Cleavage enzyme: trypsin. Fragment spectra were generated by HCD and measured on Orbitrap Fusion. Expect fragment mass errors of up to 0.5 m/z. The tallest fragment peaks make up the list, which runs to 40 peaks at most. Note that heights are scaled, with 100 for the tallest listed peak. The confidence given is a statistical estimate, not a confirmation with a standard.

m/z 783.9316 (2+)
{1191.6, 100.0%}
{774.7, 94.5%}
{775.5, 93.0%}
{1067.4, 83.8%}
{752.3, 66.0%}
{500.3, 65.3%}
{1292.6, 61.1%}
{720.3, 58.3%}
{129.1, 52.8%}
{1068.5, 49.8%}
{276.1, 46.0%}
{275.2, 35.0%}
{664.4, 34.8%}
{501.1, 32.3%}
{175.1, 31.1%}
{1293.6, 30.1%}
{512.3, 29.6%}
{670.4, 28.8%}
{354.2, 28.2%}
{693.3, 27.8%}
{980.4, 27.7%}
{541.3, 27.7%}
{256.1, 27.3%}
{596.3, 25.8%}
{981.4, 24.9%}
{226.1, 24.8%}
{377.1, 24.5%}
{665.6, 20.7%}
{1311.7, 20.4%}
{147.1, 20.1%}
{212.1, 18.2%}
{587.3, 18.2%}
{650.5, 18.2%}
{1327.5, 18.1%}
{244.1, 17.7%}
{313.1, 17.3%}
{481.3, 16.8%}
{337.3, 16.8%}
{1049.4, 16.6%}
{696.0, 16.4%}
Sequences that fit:
1. RVPGAPDSSLSPQKK, probability 99%
Modifications: none
Formula: C67H115N21O22
Calculated mass: 1565.8526 Da
Error: -2.5 ppm
Backbone bonds with an ion: 7 of 14
Order not shown by the fragments: R1-V2, P3-A5, P6-D7, S8-L10, P12-Q13
Fragment annotation: precursor-H2O++ = 774.7 | b11 = 1067.4 | y4 = 500.3 | b13 = 1292.6 | a1 = 129.1 | b11 M+1 = 1068.5 | y2 = 275.2 | b13 M+1 = 1293.6 | b7 = 693.3 | b10 = 980.4 | b2 = 256.1 | y13 = 1311.7 | y1 = 147.1 | y5 = 587.3 | b5 = 481.3 | b11-H2O = 1049.4